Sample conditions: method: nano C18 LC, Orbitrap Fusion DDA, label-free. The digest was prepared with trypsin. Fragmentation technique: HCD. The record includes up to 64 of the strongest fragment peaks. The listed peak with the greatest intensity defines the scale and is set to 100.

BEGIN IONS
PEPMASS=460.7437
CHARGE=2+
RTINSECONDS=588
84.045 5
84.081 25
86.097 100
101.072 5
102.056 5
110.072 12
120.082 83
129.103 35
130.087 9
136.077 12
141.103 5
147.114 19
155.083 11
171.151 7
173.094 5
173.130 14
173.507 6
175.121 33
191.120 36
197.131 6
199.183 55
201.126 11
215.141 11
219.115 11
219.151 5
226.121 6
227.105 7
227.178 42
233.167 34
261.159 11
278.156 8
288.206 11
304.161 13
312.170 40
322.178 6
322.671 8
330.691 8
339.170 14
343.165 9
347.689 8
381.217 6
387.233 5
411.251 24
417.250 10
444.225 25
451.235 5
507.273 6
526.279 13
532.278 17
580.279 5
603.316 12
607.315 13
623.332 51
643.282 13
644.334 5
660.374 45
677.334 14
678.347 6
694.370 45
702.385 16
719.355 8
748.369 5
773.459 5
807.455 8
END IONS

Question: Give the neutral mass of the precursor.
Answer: Result 919.473 Da; calc: (m/z − 1.00728) × 2.

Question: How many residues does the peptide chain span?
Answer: Peptide length = 8 residues.

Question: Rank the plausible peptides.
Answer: ELAPEYAK (confidence 0.95)

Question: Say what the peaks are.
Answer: y1 147.114, y3 381.217, y5 607.315, y5^2+ 304.161, y6 678.347, y1-H2O 129.103, y1-NH3 130.087, y2-NH3 201.126, a1 102.056, a2 215.141, immonium E-H2O 84.045, immonium K-NH3 84.081, immonium L/I 86.097, immonium Y 136.077